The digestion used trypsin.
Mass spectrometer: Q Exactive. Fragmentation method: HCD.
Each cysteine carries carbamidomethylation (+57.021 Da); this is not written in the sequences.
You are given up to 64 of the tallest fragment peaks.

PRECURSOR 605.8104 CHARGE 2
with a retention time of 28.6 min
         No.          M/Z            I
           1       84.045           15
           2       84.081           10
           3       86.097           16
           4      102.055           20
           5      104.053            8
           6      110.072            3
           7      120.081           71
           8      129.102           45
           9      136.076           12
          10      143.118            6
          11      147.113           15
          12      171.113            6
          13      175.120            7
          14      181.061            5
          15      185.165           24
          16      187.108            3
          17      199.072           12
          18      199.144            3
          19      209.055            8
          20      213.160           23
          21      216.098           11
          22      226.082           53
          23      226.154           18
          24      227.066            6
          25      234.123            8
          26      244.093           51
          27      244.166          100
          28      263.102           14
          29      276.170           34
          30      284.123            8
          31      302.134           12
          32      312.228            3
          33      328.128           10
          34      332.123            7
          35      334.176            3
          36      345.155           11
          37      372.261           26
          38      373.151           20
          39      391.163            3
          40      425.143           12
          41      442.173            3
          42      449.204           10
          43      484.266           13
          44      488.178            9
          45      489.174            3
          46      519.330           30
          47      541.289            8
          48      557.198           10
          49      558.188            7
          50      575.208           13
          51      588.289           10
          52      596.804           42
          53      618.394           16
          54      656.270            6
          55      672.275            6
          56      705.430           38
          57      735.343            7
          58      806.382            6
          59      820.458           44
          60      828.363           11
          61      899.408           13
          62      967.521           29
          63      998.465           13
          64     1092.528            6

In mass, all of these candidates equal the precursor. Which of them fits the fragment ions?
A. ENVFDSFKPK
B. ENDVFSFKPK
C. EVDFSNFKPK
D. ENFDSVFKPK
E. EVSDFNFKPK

Answer: D, ENFDSVFKPK. Matched b and y fragment ions: 8 for A, 8 for B, 5 for C, 12 for D and 5 for E.

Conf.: 99%
Identified fragments: 84.045 [immonium E-H2O]; 84.081 [immonium K-NH3]; 102.055 [a1]; 120.081 [immonium F]; 129.102 [y1-H2O]; 147.113 [y1]; 187.108 [internal SV]; 216.098 [a2]; 226.082 [b2-H2O]; 226.154 [y2-H2O]; 227.066 [b2-NH3]; 244.093 [b2]; 244.166 [y2]; 263.102 [internal FD]; 276.170 [internal FK]; 284.123 [internal DSV-H2O]; 302.134 [internal DSV]; 334.176 [internal SVF]; 372.261 [y3]; 373.151 [b3-H2O]; 391.163 [b3]; 449.204 [internal FDSV]; 484.266 [y8++]; 488.178 [b4-H2O]; 519.330 [y4]; 541.289 [y9++]; 575.208 [b5-H2O]; 596.804 [parent-H2O++]; 618.394 [y5]; 705.430 [y6]; 820.458 [y7]; 967.521 [y8]
Apparently also in the isolation window: VIVAGVSCYSR (2+, m/z 605.82): 175.120 [y1]; 213.160 [b2]; 312.228 [b3]; 672.275 [y5]; 828.363 [y7]; 899.408 [y8]